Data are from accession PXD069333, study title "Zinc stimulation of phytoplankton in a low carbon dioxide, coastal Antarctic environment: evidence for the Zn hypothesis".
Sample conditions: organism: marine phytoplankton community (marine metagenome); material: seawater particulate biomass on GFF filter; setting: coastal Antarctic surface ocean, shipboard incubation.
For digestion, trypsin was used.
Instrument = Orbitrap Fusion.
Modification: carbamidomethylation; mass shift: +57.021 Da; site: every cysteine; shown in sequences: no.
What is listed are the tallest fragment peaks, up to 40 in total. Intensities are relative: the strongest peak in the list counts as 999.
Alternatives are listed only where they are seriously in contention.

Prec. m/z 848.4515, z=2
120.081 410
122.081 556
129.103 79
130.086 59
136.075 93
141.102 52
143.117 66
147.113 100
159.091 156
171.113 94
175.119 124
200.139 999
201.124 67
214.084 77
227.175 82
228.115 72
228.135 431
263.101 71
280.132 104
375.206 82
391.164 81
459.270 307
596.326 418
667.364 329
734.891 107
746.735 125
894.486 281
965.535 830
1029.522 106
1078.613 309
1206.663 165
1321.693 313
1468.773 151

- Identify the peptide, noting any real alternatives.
  NIFDQIANLAHGVQR
Certainty: very strong, 99%

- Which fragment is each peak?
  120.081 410 Imm-F
122.081 556 unassigned
129.103 79 unassigned
130.086 59 unassigned
136.075 93 unassigned
141.102 52 unassigned
143.117 66 unassigned
147.113 100 unassigned
159.091 156 unassigned
171.113 94 unassigned
175.119 124 y1
200.139 999 a2
201.124 67 unassigned
214.084 77 unassigned
227.175 82 unassigned
228.115 72 unassigned
228.135 431 b2
263.101 71 int(FD)
280.132 104 unassigned
375.206 82 b3
391.164 81 int(FDQ)
459.270 307 y4
596.326 418 y5
667.364 329 y6
734.891 107 y13 2+
746.735 125 unassigned
894.486 281 y8
965.535 830 y9
1029.522 106 b9
1078.613 309 y10
1206.663 165 y11
1321.693 313 y12
1468.773 151 y13

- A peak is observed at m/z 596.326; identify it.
  The peak at m/z 596.326 is the ion y5, which here means the last 5 residues (HGVQR), charge 1+.

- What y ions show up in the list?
  y1, y4, y5, y6, y8, y9, y10, y11, y12 and y13.